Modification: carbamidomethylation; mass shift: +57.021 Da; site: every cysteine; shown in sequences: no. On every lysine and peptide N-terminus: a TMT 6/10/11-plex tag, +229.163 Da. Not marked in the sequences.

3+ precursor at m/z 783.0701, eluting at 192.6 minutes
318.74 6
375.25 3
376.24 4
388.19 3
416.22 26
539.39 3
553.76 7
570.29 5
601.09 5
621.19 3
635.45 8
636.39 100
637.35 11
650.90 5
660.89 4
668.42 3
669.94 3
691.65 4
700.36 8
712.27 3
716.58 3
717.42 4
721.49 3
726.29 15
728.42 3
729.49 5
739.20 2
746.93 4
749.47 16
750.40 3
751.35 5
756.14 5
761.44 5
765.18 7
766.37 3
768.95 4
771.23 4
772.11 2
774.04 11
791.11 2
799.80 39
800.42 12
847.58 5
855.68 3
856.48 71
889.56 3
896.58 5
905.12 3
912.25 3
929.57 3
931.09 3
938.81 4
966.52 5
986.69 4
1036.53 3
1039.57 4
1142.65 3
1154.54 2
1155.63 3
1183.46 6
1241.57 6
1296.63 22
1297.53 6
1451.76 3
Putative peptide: GEPGPPDCDSPLFLPYK - confident, 99%
Calculated monoisotopic mass: 2346.1972 Da
Explained intensity: 63%
Source protein: Ribosome-binding protein 1 (Rrbp1, F1M853)
Position in protein: 685-701
Taxon: Rattus norvegicus
Measured neutral mass: 2346.188 Da
Annotated peaks:
ion	m/z
y1	376.24
y2	539.39
y3	636.39
y3++	318.74
y4	749.47
y4++	375.25
y5	896.58
y13++	889.56
y15++	966.52
b2	416.22
b4	570.29
b8	1039.57
b9	1154.54
b10	1241.57
b11++	669.94
b12++	726.29
b13++	799.80
b14++	856.48
b15++	905.12
a2	388.19
y3 isotope	637.35
y4 isotope	750.40

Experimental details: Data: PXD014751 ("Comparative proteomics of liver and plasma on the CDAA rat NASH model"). The sample comes from Rattus norvegicus. The sample: strain: Han Wistar (RjHan:WI); time: 12 weeks on diet; diet: CDAA and CSAA animals mixed in one TMT plex. Digestion of the proteins employed trypsin. Precursors were fragmented using CID; instrument: Orbitrap Fusion Lumos. Fragment m/z values are accurate only to about 0.5.